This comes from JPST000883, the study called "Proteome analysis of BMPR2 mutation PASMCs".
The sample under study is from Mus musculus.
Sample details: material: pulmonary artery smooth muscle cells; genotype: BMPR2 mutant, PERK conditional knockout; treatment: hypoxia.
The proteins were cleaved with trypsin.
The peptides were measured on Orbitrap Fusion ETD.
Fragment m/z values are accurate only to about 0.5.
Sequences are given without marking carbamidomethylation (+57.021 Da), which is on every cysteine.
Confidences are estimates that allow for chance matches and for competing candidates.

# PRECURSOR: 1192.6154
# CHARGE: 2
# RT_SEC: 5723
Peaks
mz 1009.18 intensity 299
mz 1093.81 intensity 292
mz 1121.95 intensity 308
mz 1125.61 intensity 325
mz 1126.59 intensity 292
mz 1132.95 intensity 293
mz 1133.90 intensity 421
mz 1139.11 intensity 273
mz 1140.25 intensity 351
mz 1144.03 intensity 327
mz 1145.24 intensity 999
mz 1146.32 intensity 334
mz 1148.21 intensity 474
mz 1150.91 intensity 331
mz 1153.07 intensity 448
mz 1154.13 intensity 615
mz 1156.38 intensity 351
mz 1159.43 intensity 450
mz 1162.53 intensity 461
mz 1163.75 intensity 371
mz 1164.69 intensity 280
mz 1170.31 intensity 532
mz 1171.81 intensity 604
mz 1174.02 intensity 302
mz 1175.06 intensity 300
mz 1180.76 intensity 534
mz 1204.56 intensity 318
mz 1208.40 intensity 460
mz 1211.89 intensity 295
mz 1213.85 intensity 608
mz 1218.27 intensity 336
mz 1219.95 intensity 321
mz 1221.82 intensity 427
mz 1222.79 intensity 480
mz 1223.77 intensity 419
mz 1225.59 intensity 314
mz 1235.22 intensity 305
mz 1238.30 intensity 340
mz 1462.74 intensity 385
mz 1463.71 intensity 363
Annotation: y10+ at 1221.82; y13+ at 1462.74; y13+ 13C at 1463.71
Sequence: TADGEFMAVGAIEPQFYALLLK [uncertain]
Measured neutral mass: 2383.216 Da